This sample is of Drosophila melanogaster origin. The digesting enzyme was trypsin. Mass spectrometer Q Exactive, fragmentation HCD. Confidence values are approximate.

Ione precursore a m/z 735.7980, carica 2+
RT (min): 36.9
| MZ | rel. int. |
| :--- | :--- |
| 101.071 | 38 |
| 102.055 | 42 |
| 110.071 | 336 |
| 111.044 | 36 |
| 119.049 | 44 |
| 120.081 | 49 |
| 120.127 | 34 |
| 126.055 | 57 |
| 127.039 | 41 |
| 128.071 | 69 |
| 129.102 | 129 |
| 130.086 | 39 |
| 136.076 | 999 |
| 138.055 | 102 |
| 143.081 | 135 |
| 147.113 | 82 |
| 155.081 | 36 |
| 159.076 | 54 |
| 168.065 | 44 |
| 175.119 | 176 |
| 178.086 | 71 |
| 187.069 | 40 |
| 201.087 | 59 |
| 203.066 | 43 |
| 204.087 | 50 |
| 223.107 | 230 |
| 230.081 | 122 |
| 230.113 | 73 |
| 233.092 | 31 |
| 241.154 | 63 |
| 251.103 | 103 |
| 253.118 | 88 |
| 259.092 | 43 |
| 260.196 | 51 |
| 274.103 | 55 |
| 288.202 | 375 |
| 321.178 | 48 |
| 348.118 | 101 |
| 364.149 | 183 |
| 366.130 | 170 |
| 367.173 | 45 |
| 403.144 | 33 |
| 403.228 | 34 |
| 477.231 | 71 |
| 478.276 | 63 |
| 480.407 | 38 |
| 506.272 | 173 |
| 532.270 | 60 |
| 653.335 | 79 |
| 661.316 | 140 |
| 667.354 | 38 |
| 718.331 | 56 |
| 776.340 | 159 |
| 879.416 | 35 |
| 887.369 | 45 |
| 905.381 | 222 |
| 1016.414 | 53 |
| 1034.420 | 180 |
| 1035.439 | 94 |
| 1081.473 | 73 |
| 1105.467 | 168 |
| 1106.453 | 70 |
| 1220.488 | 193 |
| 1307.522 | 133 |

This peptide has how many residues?
The peptide is 12 residues long.

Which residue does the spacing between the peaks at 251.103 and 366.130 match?
Gap: 115.027 | Match: aspartate (D) | Residue mass: 115.027

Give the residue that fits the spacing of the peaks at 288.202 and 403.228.
Gap 115.026: aspartate (D), residue mass 115.027.

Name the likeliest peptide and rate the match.
YSDAEEDEEDLR
Certainty: very strong
Lower-ranked matches: none found

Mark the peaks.
102.06 [Imm-E] | 136.08 [Imm-Y] | 159.08 [int(DA-CO)] | 175.12 [y1] | 187.07 [int(DA)] | 201.09 [int(AE)] | 203.07 [int(SD)] | 223.11 [a2] | 233.09 [b2-H2O] | 251.10 [b2] | 259.09 [int(EE)] | 274.10 [int(SDA)] | 288.20 [y2] | 348.12 [b3-H2O] | 366.13 [b3] | 403.14 [int(SDAE)] | 403.23 [y3] | 532.27 [y4] | 661.32 [y5] | 776.34 [y6] | 887.37 [y7-H2O] | 905.38 [y7] | 1016.41 [y8-H2O] | 1034.42 [y8] | 1105.47 [y9] | 1220.49 [y10] | 1307.52 [y11]

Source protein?
Serine/threonine-protein kinase RIO1 (RIOK1, Q9VTL5), residues 8 to 19.

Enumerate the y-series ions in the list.
y1, y2, y3, y4, y5, y6, y7, y8, y9, y10 and y11.

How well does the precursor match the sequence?
The mass error is +1.4 ppm, as the calculated m/z is 735.7970.

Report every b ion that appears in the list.
b2 and b3.